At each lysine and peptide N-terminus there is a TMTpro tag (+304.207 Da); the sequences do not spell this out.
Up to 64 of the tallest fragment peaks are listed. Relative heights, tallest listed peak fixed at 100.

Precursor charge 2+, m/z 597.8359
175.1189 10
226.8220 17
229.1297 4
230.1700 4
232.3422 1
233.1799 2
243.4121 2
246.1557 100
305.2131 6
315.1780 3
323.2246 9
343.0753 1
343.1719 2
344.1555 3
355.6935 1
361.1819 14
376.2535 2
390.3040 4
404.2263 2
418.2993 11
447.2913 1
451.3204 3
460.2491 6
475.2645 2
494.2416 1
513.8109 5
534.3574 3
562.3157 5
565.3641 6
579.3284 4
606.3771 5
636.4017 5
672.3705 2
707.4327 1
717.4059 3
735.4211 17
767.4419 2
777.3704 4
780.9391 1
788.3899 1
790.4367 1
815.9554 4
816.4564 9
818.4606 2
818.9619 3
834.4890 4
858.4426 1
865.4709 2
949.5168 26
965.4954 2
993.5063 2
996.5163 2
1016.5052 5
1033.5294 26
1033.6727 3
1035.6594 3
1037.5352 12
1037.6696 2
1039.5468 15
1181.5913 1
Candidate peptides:
1) ISTEVDAR [confident, 99%]
Mods: only the fixed ones; Monoisotopic mass: 1193.6577 Da; Error: -0.3 ppm; Intensity explained: 55%; Backbone bonds with an ion: 6 of 7; Observed mass: 1193.657 Da
Marked peaks: {"175.1189": "y1", "229.1297": "y2-17", "246.1557": "y2", "305.2131": "whole tag", "343.1719": "y3-18", "344.1555": "y3-17", "361.1819": "y3", "390.3040": "a1", "418.2993": "b1", "460.2491": "y4", "606.3771": "b3", "717.4059": "b4-18", "735.4211": "b4", "777.3704": "y7", "834.4890": "b5", "949.5168": "b6"}

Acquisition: Proteolysis: trypsin. Instrument for these spectra: Orbitrap Fusion Lumos.